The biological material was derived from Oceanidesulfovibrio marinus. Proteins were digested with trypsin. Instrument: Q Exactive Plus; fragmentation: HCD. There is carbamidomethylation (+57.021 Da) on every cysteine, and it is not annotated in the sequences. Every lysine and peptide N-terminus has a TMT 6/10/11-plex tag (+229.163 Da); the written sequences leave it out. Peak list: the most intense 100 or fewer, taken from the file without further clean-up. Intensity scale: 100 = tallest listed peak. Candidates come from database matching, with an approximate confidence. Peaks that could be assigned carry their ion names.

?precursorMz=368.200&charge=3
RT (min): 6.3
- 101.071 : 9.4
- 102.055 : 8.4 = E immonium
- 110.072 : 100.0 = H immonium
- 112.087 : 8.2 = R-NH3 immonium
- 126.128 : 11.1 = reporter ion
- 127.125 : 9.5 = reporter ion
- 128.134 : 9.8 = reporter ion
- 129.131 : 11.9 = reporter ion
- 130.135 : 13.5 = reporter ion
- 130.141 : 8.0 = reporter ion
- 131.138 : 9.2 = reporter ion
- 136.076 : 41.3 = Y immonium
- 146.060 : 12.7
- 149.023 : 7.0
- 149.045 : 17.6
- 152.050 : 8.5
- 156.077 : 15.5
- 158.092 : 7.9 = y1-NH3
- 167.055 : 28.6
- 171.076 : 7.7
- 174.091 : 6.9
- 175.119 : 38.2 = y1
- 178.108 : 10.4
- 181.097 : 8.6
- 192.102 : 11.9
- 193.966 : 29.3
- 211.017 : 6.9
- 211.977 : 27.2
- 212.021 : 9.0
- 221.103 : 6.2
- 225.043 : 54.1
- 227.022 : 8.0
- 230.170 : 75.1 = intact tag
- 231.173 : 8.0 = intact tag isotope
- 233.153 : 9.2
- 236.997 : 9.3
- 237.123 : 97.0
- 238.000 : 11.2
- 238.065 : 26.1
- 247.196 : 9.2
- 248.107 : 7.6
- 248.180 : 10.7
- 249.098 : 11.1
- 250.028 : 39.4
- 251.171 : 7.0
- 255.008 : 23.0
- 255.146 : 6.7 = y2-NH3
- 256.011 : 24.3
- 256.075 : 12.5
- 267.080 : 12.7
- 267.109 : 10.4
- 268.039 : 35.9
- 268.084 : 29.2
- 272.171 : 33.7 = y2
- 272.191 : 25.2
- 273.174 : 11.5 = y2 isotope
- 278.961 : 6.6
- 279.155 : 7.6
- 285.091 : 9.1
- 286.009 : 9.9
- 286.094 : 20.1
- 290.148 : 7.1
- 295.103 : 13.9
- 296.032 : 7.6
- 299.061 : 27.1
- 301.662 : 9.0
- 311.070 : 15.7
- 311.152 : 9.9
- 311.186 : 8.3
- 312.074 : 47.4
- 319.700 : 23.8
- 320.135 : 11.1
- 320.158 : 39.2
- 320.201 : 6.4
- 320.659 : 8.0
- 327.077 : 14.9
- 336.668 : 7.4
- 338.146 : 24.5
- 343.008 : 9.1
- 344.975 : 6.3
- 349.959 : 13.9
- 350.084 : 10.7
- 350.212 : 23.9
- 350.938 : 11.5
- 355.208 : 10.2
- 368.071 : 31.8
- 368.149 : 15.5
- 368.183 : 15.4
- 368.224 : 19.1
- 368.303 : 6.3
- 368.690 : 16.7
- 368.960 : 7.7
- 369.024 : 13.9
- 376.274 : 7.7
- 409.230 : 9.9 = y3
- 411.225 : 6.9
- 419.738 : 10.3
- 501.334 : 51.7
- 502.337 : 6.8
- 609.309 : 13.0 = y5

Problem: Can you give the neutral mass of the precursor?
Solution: The m/z less the proton mass (1.00728), all multiplied by 3, is 1101.578 Da.

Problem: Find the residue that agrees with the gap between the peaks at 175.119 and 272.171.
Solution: The gap comes to 97.052. The residue that fits is proline (P), residue mass 97.053.

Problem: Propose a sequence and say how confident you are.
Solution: TYAEHPR
ID confidence: 0.99

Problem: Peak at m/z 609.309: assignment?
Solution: The m/z 609.309 peak is y5, meaning the last 5 residues (AEHPR), charge 1+.